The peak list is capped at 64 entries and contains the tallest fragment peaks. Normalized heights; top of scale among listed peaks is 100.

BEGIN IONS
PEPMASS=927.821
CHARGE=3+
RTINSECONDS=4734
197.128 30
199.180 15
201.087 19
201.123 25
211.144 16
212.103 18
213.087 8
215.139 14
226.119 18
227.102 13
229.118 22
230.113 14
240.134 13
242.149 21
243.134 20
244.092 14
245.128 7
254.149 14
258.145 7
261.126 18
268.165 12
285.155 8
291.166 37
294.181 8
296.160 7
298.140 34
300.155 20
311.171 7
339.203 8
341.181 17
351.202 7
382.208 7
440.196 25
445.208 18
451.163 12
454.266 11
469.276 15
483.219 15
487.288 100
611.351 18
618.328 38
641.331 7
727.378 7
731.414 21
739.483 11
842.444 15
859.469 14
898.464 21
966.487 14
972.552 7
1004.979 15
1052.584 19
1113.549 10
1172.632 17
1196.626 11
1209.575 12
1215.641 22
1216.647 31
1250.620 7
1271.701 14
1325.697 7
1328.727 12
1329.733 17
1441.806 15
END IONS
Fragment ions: 240.134 -> internal-VTG-H2O, 242.149 -> internal-IAG, 254.149 -> internal-PVG, 258.145 -> internal-VTG, 291.166 -> y3, 298.140 -> internal-PAE, 300.155 -> internal-VEA, 341.181 -> internal-PVGS, 445.208 -> internal-PAEF, 454.266 -> internal-PVTGV, 469.276 -> y5-H2O, 483.219 -> b5, 487.288 -> y5, 618.328 -> y6, 641.331 -> internal-PAEFPV, 731.414 -> y7, 842.444 -> y8-NH3, 859.469 -> y8, 972.552 -> y9, 1172.632 -> y11, 1196.626 -> b12, 1271.701 -> y12
Peptide call: GQPAEFPVTGVIAGWVEALQLMPVGSK
Probability: 0.90
Molecular formula: C128H201N31O36S | Share of listed intensity explained: 43% | Bonds covered: 10 of 26 | Residues the ladder does not order: G1-E5, F6-I12, A13-W15, E17-A18, P23-V24, G25-K27

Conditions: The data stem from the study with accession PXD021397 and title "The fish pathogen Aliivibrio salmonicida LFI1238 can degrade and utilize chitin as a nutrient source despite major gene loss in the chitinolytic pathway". Sample organism: Aliivibrio salmonicida LFI1238. Recorded for this sample: strain: LFI1238; medium: minimal medium with 1% beta-chitin as sole carbon source; time: mid-exponential phase. Peptides were generated by digestion with trypsin. For these measurements the instrument was Q Exactive and fragmentation was done by HCD.